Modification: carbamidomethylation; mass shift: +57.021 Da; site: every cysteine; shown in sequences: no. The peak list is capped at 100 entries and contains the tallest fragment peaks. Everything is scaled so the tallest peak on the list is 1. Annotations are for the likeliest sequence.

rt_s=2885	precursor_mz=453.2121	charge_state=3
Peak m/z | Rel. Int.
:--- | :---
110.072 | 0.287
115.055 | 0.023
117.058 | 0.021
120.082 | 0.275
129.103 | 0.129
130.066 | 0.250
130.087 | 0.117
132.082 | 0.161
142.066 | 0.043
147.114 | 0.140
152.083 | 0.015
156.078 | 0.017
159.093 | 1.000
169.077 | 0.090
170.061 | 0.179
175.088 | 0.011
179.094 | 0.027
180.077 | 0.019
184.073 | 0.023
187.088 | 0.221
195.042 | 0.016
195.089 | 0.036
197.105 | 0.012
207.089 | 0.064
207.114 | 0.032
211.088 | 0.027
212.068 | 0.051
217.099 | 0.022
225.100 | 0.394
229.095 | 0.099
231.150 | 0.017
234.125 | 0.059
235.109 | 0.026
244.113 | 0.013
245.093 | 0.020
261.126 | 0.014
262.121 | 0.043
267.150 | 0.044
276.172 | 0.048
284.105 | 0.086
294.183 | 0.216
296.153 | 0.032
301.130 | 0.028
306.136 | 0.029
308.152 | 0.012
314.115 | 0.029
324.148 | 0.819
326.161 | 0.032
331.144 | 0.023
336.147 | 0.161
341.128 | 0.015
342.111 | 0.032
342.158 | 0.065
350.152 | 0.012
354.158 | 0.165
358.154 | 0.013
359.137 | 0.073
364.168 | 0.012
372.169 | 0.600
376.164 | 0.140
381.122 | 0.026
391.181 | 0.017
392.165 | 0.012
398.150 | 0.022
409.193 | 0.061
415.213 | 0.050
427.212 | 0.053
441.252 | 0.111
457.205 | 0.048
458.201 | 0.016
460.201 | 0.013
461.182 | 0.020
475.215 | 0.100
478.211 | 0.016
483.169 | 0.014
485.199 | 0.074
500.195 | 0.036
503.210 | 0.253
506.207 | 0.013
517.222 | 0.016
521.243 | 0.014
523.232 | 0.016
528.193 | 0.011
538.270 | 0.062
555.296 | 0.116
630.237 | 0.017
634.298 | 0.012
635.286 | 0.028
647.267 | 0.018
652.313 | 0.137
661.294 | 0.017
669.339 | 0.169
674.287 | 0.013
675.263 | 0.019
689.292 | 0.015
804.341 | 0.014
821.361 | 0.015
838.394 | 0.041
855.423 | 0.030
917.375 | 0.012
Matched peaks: 159.093 (imm(W)); 372.169 (b3+); 225.100 (b2+); 110.072 (imm(H)); 120.082 (imm(F)); 503.210 (b4+); 294.183 (y2+); 669.339 (y5+); 354.158 (b3-H2O+); 336.147 (b5-H2O++); 147.114 (y1+); 376.164 (int. NNF); 652.313 (y5-NH3+); 129.103 (y1-H2O+); 130.087 (y1-NH3+); 555.296 (y4+); 441.252 (y3+); 475.215 (a4+); 229.095 (int. NN); 485.199 (b4-H2O+); 207.089 (b2-H2O+); 538.270 (y4-NH3+); 409.193 (int. NFF); 234.125 (int. NF-CO); 276.172 (y2-H2O+); 262.121 (int. NF); 838.394 (y6-NH3+); 207.114 (int. SF-CO); 855.423 (y6+); 301.130 (int. WN); 235.109 (int. SF); 217.099 (int. SF-H2O); 661.294 (a5+); 523.232 (int. NNFF); 689.292 (b5+); 917.375 (b7+); 197.105 (a2+)
Call: HSFMWNNFFK
Certainty: 0.99
Modifications: none; Formula: C66H84N16O14S; Calculated mass: 1356.6074 Da; Precursor mass error: +5.2 ppm; Explained intensity: 63%; Taxon: Homo sapiens; Observed mass: 1356.614 Da

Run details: The sample derives from Homo sapiens. Spectra were acquired by HCD fragmentation.